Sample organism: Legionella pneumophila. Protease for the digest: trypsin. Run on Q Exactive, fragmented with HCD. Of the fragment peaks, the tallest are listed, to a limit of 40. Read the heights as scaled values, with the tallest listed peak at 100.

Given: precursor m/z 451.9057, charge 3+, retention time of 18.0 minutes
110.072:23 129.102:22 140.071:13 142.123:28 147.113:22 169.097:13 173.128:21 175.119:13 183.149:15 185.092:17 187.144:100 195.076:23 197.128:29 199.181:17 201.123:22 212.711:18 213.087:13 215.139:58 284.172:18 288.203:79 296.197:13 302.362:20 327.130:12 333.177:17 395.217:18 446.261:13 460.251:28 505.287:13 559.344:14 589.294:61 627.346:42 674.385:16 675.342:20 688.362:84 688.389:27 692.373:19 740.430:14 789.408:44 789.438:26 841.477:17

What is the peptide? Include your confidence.
QTDPATLTELHK
Chance of being right: 0.99

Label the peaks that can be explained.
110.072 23 imm H
129.102 22 y1-H2O
140.071 13 ?
142.123 28 ?
147.113 22 y1
169.097 13 ?
173.128 21 ?
175.119 13 ?
183.149 15 ?
185.092 17 ?
187.144 100 ?
195.076 23 ?
197.128 29 ?
199.181 17 ?
201.123 22 ?
212.711 18 ?
213.087 13 b2-NH3
215.139 58 ?
284.172 18 y2
288.203 79 ?
296.197 13 ?
302.362 20 ?
327.130 12 b3-H2O
333.177 17 ?
395.217 18 ?
446.261 13 ?
460.251 28 ?
505.287 13 y9^2+
559.344 14 ?
589.294 61 ?
627.346 42 y5
674.385 16 ?
675.342 20 ?
688.362 84 ?
688.389 27 ?
692.373 19 ?
740.430 14 y6
789.408 44 ?
789.438 26 ?
841.477 17 y7

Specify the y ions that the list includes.
y1, y2, y5, y6, y7 and y9.

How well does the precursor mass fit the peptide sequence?
Calculated m/z: 451.9051; error: +1.2 ppm.